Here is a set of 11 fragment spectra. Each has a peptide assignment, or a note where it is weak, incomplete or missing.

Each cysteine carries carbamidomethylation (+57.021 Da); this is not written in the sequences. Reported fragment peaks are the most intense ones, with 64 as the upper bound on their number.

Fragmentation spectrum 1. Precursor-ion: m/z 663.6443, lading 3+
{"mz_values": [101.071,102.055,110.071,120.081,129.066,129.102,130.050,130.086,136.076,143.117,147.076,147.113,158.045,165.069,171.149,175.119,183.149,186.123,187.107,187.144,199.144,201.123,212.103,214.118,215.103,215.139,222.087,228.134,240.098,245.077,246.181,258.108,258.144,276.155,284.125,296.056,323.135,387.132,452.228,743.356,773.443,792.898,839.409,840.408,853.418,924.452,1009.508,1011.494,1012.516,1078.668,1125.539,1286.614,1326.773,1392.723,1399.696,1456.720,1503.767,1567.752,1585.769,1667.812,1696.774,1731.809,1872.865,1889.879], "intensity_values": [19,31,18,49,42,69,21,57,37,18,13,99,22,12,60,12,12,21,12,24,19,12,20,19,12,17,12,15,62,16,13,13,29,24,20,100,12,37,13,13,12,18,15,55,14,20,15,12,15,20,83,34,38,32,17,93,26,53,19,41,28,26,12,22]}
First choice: EQM[+15.9949]QGLNDRFAM[+15.9949]FIEK
Match confidence: 90%
Competing matches: -
Calculated mass: 1987.9132 Da
Cleavages seen: 7 of 15
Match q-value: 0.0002
Protein: Internexin neuronal intermediate filament protein, alpha b (inab, F1Q8F1)
Marked peaks: {"imm. Q": 101.071, "a1": 102.055, "imm. F": 120.081, "y1-H2O": 129.102, "y1-NH3": 130.086, "y1": 147.113, "b2-H2O": 240.098, "b2": 258.108, "y2-H2O": 258.144, "y2": 276.155, "b3-H2O": 387.132, "y13^2": 792.898, "y10": 1286.614, "y12-CH4SO": 1392.723, "y11": 1399.696, "y12": 1456.720, "y13-NH3": 1567.752, "y14-CH4SO": 1667.812, "y14": 1731.809}

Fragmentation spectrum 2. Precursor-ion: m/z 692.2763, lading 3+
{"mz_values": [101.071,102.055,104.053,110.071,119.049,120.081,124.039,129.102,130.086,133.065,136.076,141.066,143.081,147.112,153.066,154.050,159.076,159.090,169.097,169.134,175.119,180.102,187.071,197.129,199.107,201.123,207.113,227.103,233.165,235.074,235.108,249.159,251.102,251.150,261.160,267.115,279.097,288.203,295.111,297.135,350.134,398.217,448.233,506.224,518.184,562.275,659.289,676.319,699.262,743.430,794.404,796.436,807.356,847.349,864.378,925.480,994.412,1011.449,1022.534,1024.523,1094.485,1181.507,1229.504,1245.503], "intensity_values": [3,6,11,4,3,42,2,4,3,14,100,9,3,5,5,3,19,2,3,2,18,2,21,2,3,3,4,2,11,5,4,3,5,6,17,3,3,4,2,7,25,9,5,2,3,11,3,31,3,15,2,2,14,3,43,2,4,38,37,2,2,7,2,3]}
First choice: GEYADYM[+15.9949]SMFGMNNCIR
Match confidence: 65%
Competing matches: GEYADYMSM[+15.9949]FGMNNCIR [30%]
Same sequence; the site is what is uncertain.
Marked peaks (first sequence): {"imm. E": 102.055, "imm. M": 104.053, "imm. F": 120.081, "imm. Y": 136.076, "a2": 159.076, "y1": 175.119, "b2": 187.071, "internal YA-CO": 207.113, "internal M[+15.9949]S": 235.074, "internal YA": 235.108, "internal DY-CO": 251.102, "internal DY": 279.097, "y2": 288.203, "b3": 350.134, "y3": 448.233, "y8^2": 506.224, "b5-H2O": 518.184, "y4": 562.275, "y5-NH3": 659.289, "y5": 676.319, "b6": 699.262, "y6": 807.356, "y7-NH3": 847.349, "y7": 864.378, "y8": 1011.449}

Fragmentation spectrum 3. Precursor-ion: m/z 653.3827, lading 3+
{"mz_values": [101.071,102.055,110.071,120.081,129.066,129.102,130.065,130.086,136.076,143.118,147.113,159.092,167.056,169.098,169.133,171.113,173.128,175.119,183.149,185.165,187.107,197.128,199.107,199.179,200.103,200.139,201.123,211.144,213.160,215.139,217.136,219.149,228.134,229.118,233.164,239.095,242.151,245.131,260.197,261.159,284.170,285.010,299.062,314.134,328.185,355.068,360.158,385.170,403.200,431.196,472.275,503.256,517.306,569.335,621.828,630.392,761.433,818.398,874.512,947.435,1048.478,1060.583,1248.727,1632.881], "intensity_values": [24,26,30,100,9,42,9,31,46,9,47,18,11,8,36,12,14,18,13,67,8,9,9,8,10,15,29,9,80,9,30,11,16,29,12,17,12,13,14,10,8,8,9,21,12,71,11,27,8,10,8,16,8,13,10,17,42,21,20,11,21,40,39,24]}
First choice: IVLPTDAPVLEQITALHK
Match confidence: 90%
Competing matches: -
Calculated mass: 1957.1248 Da
Cleavages seen: 6 of 17
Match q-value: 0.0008
Protein: Beta-ureidopropionase (upb1, Q7T395)
Marked peaks: {"imm. Q": 101.071, "imm. E": 102.055, "imm. H": 110.071, "y1-H2O": 129.102, "y1-NH3": 130.086, "y1": 147.113, "a2": 185.165, "b2": 213.160, "y2": 284.170, "internal PTD": 314.134, "internal PTDA": 385.170, "y5": 569.335, "y11": 1248.727, "y15": 1632.881}

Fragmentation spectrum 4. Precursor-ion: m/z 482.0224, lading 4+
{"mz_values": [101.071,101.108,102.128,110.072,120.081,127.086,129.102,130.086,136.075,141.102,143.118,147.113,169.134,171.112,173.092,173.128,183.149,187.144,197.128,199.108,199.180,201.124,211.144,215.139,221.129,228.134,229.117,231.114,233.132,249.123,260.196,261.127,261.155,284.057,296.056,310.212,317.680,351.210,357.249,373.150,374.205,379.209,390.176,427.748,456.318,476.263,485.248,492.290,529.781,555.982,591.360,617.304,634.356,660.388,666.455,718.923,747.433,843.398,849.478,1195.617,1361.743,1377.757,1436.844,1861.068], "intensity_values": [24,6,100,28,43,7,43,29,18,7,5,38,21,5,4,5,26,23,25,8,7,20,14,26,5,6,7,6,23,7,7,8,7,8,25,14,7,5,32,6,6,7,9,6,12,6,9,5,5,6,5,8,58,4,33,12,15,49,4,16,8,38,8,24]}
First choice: M[+15.9949]LDLSYNIRHPIVPLK
Match confidence: 90%
Competing matches: -
Calculated mass: 1924.0604 Da
Cleavages seen: 7 of 15
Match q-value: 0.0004
Protein: Myomesin 2a (myom2a, E7EYE1)
Marked peaks: {"imm. K": 101.108, "imm. H": 110.072, "y1-H2O": 129.102, "y1-NH3": 130.086, "imm. Y": 136.075, "y1": 147.113, "b2-CH4SO": 197.128, "a2": 233.132, "y2": 260.196, "b2": 261.127, "internal PIV": 310.212, "y3": 357.249, "y4": 456.318, "y6": 666.455, "y12^2": 718.923, "b10-CH4SO": 1195.617, "y12": 1436.844}

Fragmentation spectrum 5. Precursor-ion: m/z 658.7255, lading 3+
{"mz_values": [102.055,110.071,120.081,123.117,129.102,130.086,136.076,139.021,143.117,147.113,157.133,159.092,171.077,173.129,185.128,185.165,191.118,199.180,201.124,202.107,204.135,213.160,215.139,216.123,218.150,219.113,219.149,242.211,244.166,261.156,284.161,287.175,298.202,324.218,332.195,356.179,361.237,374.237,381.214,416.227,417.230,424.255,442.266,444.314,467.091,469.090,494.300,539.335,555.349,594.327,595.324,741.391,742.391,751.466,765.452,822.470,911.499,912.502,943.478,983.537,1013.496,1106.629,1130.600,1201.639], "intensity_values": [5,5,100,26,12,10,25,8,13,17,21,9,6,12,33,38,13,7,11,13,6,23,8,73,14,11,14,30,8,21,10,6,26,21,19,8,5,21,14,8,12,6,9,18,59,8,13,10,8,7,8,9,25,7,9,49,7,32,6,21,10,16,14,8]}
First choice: IVAASLLTVGGGLGGTILYAK
Match confidence: 99%
Competing matches: -
Calculated mass: 1973.1561 Da
Cleavages seen: 10 of 20
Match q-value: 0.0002
Protein: MICOS complex subunit MIC60 (immt, Q6PFS4)
Marked peaks: {"y1-H2O": 129.102, "y1-NH3": 130.086, "imm. Y": 136.076, "y1": 147.113, "a2": 185.165, "y2-NH3": 201.124, "b2": 213.160, "y2": 218.150, "y3": 381.214, "b5-H2O": 424.255, "b5": 442.266, "y4": 494.300, "b6": 555.349, "b8-H2O": 751.466, "y7": 765.452, "y8": 822.470, "y12": 1106.629}

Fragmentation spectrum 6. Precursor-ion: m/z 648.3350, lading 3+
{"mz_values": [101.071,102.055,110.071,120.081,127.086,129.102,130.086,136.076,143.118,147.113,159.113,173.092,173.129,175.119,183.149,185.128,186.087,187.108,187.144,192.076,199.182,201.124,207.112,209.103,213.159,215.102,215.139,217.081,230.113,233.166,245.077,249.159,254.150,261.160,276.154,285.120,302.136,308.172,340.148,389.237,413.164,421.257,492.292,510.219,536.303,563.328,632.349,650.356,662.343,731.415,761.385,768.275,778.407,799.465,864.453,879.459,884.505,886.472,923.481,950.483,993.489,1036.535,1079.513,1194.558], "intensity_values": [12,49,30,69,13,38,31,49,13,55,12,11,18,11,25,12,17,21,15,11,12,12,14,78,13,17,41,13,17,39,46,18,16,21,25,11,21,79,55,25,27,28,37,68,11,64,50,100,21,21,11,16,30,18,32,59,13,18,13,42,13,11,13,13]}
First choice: AHVLAASVDEATQNFLEK
Match confidence: 98%
Competing matches: -
Calculated mass: 1941.9796 Da
Cleavages seen: 15 of 17
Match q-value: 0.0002
Protein: Catenin alpha-1 (ctnna1, Q9PVF8)
Marked peaks: {"imm. Q": 101.071, "imm. E": 102.055, "imm. H": 110.071, "imm. F": 120.081, "y1-H2O": 129.102, "y1-NH3": 130.086, "y1": 147.113, "internal SV-CO": 159.113, "internal AT": 173.092, "internal LA": 185.128, "internal SV": 187.108, "b2": 209.103, "internal VL": 213.159, "internal VD": 215.102, "internal DE-CO": 217.081, "internal TQ": 230.113, "internal FL-CO": 233.166, "internal DE": 245.077, "internal FL": 261.160, "y2": 276.154, "internal SVD": 302.136, "b3": 308.172, "y3": 389.237, "b4": 421.257, "b5": 492.292, "y4": 536.303, "b6": 563.328, "b7-H2O": 632.349, "b7": 650.356, "b8-H2O": 731.415, "y6-NH3": 761.385, "y6": 778.407, "b9": 864.453, "y7": 879.459, "y8": 950.483, "b10": 993.489, "y10": 1194.558}

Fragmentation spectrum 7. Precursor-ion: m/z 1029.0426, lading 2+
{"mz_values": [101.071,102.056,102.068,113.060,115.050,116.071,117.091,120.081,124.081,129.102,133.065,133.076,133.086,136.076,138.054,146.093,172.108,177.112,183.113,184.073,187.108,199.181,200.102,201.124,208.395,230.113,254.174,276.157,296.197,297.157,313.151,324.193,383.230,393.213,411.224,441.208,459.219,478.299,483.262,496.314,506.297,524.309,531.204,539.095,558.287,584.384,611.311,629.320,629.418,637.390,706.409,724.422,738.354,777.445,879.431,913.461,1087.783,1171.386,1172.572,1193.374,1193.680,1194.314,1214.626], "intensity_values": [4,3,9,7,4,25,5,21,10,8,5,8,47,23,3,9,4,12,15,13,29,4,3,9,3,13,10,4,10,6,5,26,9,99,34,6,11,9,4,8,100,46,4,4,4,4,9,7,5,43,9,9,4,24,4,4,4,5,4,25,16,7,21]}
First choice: [-17.0265]-QVISLLSAYANAVGLGTTQAP
Match confidence: 90%
Competing matches: -
Calculated mass: 2056.0841 Da
Cleavages seen: 8 of 20
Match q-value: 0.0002
Protein: MICOS complex subunit MIC60 (immt, Q6PFS4)
Marked peaks: {"imm. Q": 101.071, "y1": 116.071, "imm. Y": 136.076, "internal QA-CO": 172.108, "a2": 183.113, "y2": 187.108, "internal QA": 200.102, "internal IS": 201.124, "internal TQ": 230.113, "a3": 296.197, "y3-H2O": 297.157, "b3": 324.193, "a4": 383.230, "b4-H2O": 393.213, "b4": 411.224, "a5": 496.314, "b5-H2O": 506.297, "b5": 524.309, "b6": 637.390, "b7-H2O": 706.409, "b7": 724.422, "b8-H2O": 777.445, "b12": 1214.626}

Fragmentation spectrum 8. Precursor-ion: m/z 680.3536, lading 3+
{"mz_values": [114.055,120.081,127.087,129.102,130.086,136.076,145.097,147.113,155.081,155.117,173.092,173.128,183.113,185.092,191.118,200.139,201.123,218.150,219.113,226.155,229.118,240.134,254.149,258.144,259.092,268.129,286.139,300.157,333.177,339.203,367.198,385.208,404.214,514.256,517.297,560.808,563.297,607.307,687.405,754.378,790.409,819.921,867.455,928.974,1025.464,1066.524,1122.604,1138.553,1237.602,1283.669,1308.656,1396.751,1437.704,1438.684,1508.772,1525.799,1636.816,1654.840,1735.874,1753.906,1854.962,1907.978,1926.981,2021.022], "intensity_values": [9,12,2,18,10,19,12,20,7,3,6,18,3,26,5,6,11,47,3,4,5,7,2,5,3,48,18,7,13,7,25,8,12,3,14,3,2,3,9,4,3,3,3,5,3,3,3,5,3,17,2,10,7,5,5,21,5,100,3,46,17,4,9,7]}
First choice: [+42.0106]-AATVEELYRNYGILADAK
Match confidence: 99%
Competing matches: -
Calculated mass: 2038.0371 Da
Cleavages seen: 14 of 17
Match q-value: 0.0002
Protein: Apoptosis inhibitor 5 (api5, R4GDP5)
Marked peaks: {"b1": 114.055, "y1-H2O": 129.102, "y1-NH3": 130.086, "imm. Y": 136.076, "internal AT-CO": 145.097, "y1": 147.113, "internal AT-H2O": 155.081, "internal AT": 173.092, "b2": 185.092, "y2-H2O": 200.139, "y2-NH3": 201.123, "y2": 218.150, "internal VE": 229.118, "a3": 258.144, "internal EE": 259.092, "b3-H2O": 268.129, "b3": 286.139, "internal LAD": 300.157, "y3": 333.177, "b4-H2O": 367.198, "b4": 385.208, "y4": 404.214, "b5": 514.256, "y5": 517.297, "y10^2": 560.808, "y7": 687.405, "y11": 1283.669, "y12": 1396.751, "y13-NH3": 1508.772, "y13": 1525.799, "y14-H2O": 1636.816, "y14": 1654.840, "y15": 1753.906, "y16": 1854.962, "y17-H2O": 1907.978}

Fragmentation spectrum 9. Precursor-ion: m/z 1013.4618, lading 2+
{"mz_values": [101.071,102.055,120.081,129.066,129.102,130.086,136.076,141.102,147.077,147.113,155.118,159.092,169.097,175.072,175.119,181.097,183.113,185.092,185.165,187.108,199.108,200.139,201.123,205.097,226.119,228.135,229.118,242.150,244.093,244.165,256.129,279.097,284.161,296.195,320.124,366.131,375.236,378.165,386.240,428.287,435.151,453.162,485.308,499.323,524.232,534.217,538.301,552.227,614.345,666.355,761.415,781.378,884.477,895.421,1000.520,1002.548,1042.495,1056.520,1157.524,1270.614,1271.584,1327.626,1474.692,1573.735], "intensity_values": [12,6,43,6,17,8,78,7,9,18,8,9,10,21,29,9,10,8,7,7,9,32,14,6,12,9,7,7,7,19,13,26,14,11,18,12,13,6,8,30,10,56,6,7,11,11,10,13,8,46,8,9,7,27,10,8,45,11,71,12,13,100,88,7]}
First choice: SSYDVFGLDFNDGAYSLR
Match confidence: 99%
Competing matches: -
Calculated mass: 2024.9116 Da
Cleavages seen: 13 of 17
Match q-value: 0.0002
Protein: Fascin (fscn1a, Q08C47)
Marked peaks: {"internal GA-CO": 101.071, "imm. F": 120.081, "internal GA": 129.066, "imm. Y": 136.076, "a2": 147.077, "b2": 175.072, "y1": 175.119, "internal SL-H2O": 183.113, "internal SL": 201.123, "internal FG": 205.097, "internal LD": 229.118, "internal DGA": 244.093, "internal YD": 279.097, "b3-H2O": 320.124, "internal SYD": 366.131, "y3": 375.236, "internal YDV": 378.165, "b4-H2O": 435.151, "b4": 453.162, "a5": 524.232, "b5-H2O": 534.217, "y4": 538.301, "b5": 552.227, "y6": 666.355, "y7": 781.378, "y8": 895.421, "y9": 1042.495, "y10": 1157.524, "y11": 1270.614, "y12": 1327.626, "y13": 1474.692}

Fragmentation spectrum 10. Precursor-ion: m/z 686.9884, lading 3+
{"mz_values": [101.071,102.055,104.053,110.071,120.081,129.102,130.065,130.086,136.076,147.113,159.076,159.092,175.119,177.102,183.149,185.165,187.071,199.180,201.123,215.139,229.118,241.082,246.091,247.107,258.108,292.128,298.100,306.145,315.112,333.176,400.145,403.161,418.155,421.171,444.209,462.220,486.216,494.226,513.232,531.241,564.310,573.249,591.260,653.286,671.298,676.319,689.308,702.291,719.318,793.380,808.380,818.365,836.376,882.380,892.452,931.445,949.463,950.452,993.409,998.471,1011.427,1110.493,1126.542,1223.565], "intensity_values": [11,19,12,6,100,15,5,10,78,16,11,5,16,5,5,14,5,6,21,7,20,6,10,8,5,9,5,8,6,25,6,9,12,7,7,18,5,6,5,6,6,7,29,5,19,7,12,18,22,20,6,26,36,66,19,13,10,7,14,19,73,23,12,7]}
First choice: TGGSDITGFLVEYQEEGEK
Match confidence: 99%
Competing matches: -
Calculated mass: 2057.9429 Da
Cleavages seen: 13 of 18
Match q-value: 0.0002
Protein: Titin isoform X1 (ttn.2, A0AC58GHF7)
Marked peaks: {"imm. Q": 101.071, "imm. E": 102.055, "imm. F": 120.081, "y1-H2O": 129.102, "y1-NH3": 130.086, "imm. Y": 136.076, "y1": 147.113, "b2": 159.076, "internal EG": 187.071, "internal DI-CO": 201.123, "internal IT": 215.139, "internal DI": 229.118, "internal QE": 258.108, "internal YQ": 292.128, "internal TGF": 306.145, "y3": 333.176, "b5-H2O": 400.145, "internal EYQ-H2O": 403.161, "b5": 418.155, "internal EYQ": 421.171, "y4-H2O": 444.209, "y4": 462.220, "b6-H2O": 513.232, "b6": 531.241, "y5-H2O": 573.249, "y5": 591.260, "b8-H2O": 671.298, "b8": 689.308, "y6-NH3": 702.291, "y6": 719.318, "a9": 808.380, "b9-H2O": 818.365, "b9": 836.376, "y7": 882.380, "b10-H2O": 931.445, "b10": 949.463, "y8-H2O": 993.409, "y8": 1011.427, "y9": 1110.493, "y10": 1223.565}

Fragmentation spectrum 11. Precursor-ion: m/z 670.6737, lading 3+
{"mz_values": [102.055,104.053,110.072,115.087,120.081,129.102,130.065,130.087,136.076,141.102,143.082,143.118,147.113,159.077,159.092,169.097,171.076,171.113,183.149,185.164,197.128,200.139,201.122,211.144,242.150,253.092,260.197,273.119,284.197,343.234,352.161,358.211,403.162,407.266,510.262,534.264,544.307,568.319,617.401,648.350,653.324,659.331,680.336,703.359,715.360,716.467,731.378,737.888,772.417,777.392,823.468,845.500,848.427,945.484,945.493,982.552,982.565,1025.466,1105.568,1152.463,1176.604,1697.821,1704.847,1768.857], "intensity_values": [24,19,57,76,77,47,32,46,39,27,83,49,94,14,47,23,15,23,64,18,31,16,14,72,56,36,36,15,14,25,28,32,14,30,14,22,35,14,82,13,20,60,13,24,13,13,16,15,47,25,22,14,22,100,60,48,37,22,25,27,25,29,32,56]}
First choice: AAVAYEHM[+15.9949]FEEVPIFIK
Match confidence: 99%
Competing matches: -
Calculated mass: 2008.9968 Da
Cleavages seen: 10 of 16
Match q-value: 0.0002
Protein: Eukaryotic translation initiation factor 3 subunit H-A (eif3ha, Q6AXJ2)
Marked peaks: {"imm. E": 102.055, "imm. M": 104.053, "imm. H": 110.072, "a2": 115.087, "imm. F": 120.081, "y1-H2O": 129.102, "y1-NH3": 130.087, "imm. Y": 136.076, "b2": 143.082, "y1": 147.113, "b3": 242.150, "y2": 260.197, "internal PIF": 358.211, "y3": 407.266, "y5": 617.401, "y11^2": 703.359, "y6": 716.467, "y7": 845.500, "y13": 1697.821, "y14": 1768.857}

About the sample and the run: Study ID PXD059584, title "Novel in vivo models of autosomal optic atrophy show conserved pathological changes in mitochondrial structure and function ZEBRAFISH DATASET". Taxon: Danio rerio. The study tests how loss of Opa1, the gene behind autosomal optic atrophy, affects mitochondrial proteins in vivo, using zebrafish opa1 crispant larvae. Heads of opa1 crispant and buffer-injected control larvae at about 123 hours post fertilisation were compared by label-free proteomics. Conditions of this sample: material: larval heads. Proteins were digested with trypsin. The spectra were recorded on Q Exactive. Where isotope peaks gave a fragment's charge, it was converted to its singly charged m/z.